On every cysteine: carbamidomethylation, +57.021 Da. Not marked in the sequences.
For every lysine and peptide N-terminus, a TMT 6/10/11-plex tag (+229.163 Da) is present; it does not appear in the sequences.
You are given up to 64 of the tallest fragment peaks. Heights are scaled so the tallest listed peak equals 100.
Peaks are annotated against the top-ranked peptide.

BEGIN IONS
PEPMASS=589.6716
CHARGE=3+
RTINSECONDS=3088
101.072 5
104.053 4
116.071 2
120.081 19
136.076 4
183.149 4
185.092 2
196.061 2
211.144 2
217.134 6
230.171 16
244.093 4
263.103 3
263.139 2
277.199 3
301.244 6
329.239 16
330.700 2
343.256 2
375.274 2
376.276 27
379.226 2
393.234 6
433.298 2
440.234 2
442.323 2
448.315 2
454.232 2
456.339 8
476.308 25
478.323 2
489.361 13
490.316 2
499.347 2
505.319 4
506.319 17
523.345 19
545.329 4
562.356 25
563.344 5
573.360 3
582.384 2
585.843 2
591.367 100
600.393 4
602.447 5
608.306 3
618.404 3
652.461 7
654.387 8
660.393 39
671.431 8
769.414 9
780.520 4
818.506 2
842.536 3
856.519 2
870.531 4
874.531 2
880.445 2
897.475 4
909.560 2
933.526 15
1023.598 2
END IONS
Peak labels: y1 376.28, y2 523.35, y3 654.39, y4 769.41, y5 897.48, b1 393.23, b2 506.32, b4 660.39, b6 870.53, y5-17 880.45, y5-18^2 440.23, a2 478.32, a6 842.54, int. PLQD 454.23, int. PGPLQD 608.31, immonium Q 101.07, immonium M 104.05, immonium F 120.08, immonium Y 136.08, intact tag 230.17
Best match: YLPGPLQDMFK - 99%
Mods: only the fixed ones | Elemental formula: C78[13C]8H133N15[15N]2O20S | Monoisotopic mass: 1765.9843 Da | Mass error: +4.9 ppm | Explained intensity: 38% | Precursor neutral mass: 1765.993 Da | Stretches of unproven order: P3-G4, P5-L6

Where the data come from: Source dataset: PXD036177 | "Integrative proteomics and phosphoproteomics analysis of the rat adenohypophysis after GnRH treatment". The sample material stems from Rattus norvegicus. The sample: material: adenohypophysis; multiplexed conditions: negative control and GnRH (gonadorelin) treated. The proteins had been digested by trypsin. The measurements used Q Exactive HF as the mass spectrometer and HCD for fragmentation.